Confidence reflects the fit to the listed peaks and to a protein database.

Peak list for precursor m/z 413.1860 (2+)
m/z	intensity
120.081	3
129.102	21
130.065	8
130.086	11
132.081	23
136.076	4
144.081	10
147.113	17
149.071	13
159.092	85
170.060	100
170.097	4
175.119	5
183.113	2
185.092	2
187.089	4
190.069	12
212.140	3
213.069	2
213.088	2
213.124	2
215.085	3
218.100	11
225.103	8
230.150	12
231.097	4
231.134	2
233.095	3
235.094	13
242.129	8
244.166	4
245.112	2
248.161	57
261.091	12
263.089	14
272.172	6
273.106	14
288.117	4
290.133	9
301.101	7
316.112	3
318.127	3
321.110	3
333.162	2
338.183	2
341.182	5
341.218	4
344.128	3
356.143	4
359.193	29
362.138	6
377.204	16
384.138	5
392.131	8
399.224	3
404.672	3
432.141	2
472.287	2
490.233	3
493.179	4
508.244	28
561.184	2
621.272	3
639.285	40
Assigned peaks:
* 147.113 = y1
* 248.161 = y2
* 377.204 = y3
* 508.244 = y4
* 639.285 = y5
* 318.127 = b2
* 129.102 = y1-H2O
* 130.086 = y1-NH3
* 230.150 = y2-H2O
* 231.134 = y2-NH3
* 359.193 = y3-H2O
* 490.233 = y4-H2O
* 621.272 = y5-H2O
* 290.133 = a2
* 404.672 = prec-NH3 2+
* 213.088 = internal ET-H2O
* 231.097 = internal ET
* 233.095 = internal ME-CO
* 235.094 = internal MM-CO
* 261.091 = internal ME
* 263.089 = internal MM
* 344.128 = internal MET-H2O
* 362.138 = internal MET
* 392.131 = internal MME
* 493.179 = internal MMET
* 159.092 = Imm-W
Proposed sequence: WMMETK
Confidence: firm
Matched intensity: 58%
Backbone bonds with an ion: 5 of 5
From protein: Oligodendrocyte-myelin glycoprotein (OMG, P23515)
Residues: 241-246
Species: Homo sapiens
Neutral mass: 824.357 Da
Order not fixed by the main ion series: none

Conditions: Organism(s): Homo sapiens. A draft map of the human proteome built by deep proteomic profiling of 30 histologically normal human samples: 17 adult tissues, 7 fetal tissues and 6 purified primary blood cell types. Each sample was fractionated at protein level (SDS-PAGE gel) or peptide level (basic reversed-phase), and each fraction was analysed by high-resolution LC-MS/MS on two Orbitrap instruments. Experimental condition: clinical group: histologically normal; time: adult; material: frontal cortex; extract: basic reversed-phase peptide fractionation; method: basic reversed-phase fractionation, LTQ Orbitrap Elite; fraction: 12. The digest was prepared with trypsin. Dissociation method: HCD.